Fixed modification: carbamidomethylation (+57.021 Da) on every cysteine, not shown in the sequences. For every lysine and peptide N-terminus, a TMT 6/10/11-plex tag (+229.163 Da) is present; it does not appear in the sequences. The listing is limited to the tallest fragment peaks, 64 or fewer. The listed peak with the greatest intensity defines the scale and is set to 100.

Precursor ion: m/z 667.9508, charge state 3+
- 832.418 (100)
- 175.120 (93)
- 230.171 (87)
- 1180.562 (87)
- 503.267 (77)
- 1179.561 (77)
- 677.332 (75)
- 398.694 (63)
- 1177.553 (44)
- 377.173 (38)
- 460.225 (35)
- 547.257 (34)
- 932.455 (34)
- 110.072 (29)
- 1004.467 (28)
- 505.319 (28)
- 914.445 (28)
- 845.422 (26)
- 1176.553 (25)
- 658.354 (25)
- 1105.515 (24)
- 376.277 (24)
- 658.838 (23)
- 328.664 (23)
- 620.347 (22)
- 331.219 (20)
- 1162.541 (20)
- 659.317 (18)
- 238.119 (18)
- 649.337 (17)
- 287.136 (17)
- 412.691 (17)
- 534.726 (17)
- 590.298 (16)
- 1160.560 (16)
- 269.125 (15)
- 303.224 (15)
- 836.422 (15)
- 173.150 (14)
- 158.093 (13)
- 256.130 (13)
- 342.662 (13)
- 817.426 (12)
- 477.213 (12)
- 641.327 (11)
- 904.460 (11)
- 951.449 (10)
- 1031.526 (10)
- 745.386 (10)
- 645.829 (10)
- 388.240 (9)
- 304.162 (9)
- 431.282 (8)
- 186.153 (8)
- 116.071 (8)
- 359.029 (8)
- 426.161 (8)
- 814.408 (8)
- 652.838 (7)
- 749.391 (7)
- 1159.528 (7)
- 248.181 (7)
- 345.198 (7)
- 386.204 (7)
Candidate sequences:
1. DDSHS[Phospho]AEDSEDEK: firm
Formula: C71[13C]8H123N18[15N]2O38P
Theoretical neutral mass: 2000.8254 Da
Error: +2.6 ppm
Explained intensity: 25%
Backbone bonds with an ion: 11 of 12
Residues whose order the peaks leave open: A6-E7
Peak annotations:
- imm(H), 110.072
- tag ion, 230.171
- b4++, 342.662
- b1, 345.198
- y1, 376.277
- b5-H3PO4++, 377.173
- b6-H3PO4++, 412.691
- b5++, 426.161
- b2, 460.225
- b7-H3PO4++, 477.213
- y2, 505.319
- b8-H3PO4++, 534.726
- b3, 547.257
- y3, 620.347
- y4, 749.391
- y5, 836.422
- y6, 951.449

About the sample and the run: The origin of the sample is Mus musculus. Islet proteins digested, TMT labeled, sequential TiO2 enrichment of phosphopeptides and formerly sialylated N-linked glycopeptides; LC-MS/MS on Orbitrap Fusion Lumos and Q Exactive HF. Experimental condition: strain: C57BL/6J; material: pancreatic islets.